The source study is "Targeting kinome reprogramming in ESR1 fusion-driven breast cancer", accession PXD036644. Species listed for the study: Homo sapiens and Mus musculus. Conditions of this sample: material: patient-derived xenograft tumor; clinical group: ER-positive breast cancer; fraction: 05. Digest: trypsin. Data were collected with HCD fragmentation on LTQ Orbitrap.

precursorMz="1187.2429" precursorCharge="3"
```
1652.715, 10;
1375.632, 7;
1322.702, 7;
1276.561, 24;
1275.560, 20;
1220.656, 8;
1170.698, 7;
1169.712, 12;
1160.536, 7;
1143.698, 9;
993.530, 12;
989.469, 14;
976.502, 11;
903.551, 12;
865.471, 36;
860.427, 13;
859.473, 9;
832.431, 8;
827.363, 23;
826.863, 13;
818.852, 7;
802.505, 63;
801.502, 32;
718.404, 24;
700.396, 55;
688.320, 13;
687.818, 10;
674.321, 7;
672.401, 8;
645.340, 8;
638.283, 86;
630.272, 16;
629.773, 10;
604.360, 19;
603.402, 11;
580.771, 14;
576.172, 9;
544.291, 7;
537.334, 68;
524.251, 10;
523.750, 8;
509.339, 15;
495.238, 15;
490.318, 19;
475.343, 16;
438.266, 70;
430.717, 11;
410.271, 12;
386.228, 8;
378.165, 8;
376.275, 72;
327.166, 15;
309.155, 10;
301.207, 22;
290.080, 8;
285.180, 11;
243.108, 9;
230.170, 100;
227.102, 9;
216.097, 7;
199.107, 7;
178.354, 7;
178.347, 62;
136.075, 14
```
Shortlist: {"[TMT6plex]-AHVYC[Carbamidomethyl]EGNDVYDVMLNQTNLQFNNNK[TMT6plex] via the M+1 peak": "90%"}
Chemical formula: C148[13C]8H238N40[15N]2O49S2
Backbone bonds with an ion: 18 of 25
Precursor neutral mass: 3558.707 Da (M+1 peak)
Order taken from the database: Y11-D12, V13-T18, N19-L20
Marked peaks: 376.275 y1 | 490.318 y2 | 604.360 y3 | 718.404 y4 | 865.471 y5 | 993.530 y6 | 1220.656 y8 | 301.207 b1 | 438.266 b2 | 537.334 b3 | 700.396 b4 | 860.427 b5 | 430.717 b5 2+ | 989.469 b6 | 495.238 b6 2+ | 523.750 b7 2+ | 1160.536 b8 | 580.771 b8 2+ | 1275.560 b9 | 638.283 b9 2+ | 687.818 b10 2+ | 1652.715 b12 | 826.863 b12 2+ | 976.502 y6-NH3 | 629.773 b9-NH3 2+ | 410.271 a2 | 509.339 a3 | 672.401 a4 | 832.431 a5 | 216.097 TN internal | 243.108 NQ internal | 290.080 C[Carbamidomethyl]E internal | 378.165 DVY internal | 136.075 Imm-Y | 230.170 tag ion | 524.251 b7 2+ iso1 | 630.272 b9-NH3 2+ iso1 | 688.320 b10 2+ iso1 | 827.363 b12 2+ iso1 | 1276.561 b9 iso1